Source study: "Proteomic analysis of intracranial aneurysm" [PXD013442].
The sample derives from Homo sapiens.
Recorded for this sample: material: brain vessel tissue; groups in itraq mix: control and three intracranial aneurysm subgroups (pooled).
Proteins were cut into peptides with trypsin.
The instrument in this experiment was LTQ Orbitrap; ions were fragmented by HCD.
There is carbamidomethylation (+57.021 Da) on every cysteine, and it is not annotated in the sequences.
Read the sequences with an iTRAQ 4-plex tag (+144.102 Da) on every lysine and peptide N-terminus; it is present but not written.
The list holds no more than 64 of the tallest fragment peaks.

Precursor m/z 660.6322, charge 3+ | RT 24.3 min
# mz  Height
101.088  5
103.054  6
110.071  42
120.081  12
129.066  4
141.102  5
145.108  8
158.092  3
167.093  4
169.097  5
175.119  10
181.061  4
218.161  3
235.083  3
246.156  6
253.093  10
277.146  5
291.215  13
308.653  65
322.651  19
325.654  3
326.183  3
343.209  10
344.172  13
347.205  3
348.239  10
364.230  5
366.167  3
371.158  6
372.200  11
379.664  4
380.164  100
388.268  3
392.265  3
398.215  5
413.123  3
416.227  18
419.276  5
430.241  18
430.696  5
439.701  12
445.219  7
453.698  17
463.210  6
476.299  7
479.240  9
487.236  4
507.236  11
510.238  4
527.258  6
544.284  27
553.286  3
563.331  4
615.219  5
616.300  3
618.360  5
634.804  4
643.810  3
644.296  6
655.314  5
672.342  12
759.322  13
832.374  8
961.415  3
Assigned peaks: y1 +R 175.119; y3 +PA 343.209; y4 +S 430.241; y5 +N 544.284; y6 +Q 672.342; y7 +C 832.374; y8 +E 961.415; b1 +T 246.156; b2 +T 347.205; b3 +C 507.236; b4 +H 644.296; b4 2+ 322.651; b5 +D 759.322; b5 2+ 380.164; b6 2+ +F 453.698; b7 2+ +L 510.238; y1-NH3 158.092; y3-NH3 326.183; y5-NH3 527.258; y6-NH3 655.314; b5-H2O 2+ 371.158; a1 218.161; a3 479.240; a4 616.300; PA-CO internal 141.102; PA internal 169.097; HD internal 253.093; CHD internal 413.123; imm H 110.071; imm F 120.081; cleaved tag 145.108
Candidate sequences:
1. TTCHDFLECQNSPAR (confidence 0.99)
Formula: C78[13C]3H126N25[15N]O28S2
Calculated monoisotopic mass: 1978.8747 Da
Error: +0.0 ppm
Matched intensity: 61%
Cleavages seen: 13 of 14
Protein match: Fibulin-2 (FBLN2, P98095)
Location: 1071-1085
Protein's organism: Homo sapiens
Neutral mass: 1978.875 Da
Stretches of unproven order: P13-A14